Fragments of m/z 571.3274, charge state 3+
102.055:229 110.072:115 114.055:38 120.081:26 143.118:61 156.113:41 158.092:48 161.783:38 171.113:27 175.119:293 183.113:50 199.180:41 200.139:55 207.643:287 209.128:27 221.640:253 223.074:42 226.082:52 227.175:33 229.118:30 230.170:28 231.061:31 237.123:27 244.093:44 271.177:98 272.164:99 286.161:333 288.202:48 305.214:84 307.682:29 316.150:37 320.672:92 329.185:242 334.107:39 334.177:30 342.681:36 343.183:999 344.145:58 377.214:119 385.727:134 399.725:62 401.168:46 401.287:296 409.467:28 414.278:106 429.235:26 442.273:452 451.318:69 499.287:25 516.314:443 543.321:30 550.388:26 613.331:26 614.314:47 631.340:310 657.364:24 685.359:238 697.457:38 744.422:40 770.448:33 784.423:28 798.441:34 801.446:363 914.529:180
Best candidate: [TMTpro]-HENIIGIN[Deamidated]DIIR (99%)
Formula: C69[13C]7H127N19[15N]2O23 | Precursor error: +0.8 ppm | Explained intensity: 77% | Protein match: Mitogen-activated protein kinase 1 (MAPK1, P28482) | Order not fixed by the main ion series: none
Peaks accounted for:
102.055: Imm-E
110.072: Imm-H
143.118: IG-CO internal
158.092: y1-NH3
171.113: IG internal
175.119: y1
199.180: II-CO internal
221.640: b1^2
226.082: EN-H2O internal
227.175: II internal
229.118: IN[Deamidated] internal
231.061: N[Deamidated]D internal
244.093: EN internal
271.177: y2-NH3
286.161: b2^2
288.202: y2
305.214: intact tag
334.177: b3-H2O^2
343.183: b3^2
344.145: IN[Deamidated]D internal
399.725: b4^2
401.168: GIN[Deamidated]D internal
401.287: y3
414.278: a1
442.273: b1
499.287: y4-NH3
516.314: y4
543.321: a2
613.331: y5-H2O
614.314: y5-NH3
631.340: y5
657.364: a3
685.359: b3
744.422: y6
770.448: a4
784.423: y7-NH3
798.441: b4
801.446: y7
914.529: y8

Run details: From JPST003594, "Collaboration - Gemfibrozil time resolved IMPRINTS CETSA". Species sampled: Homo sapiens. Experimental condition: strain: PC3; fraction: 5. For digestion, trypsin was used. The peptide ions were fragmented by HCD; the mass spectrometer was Q Exactive.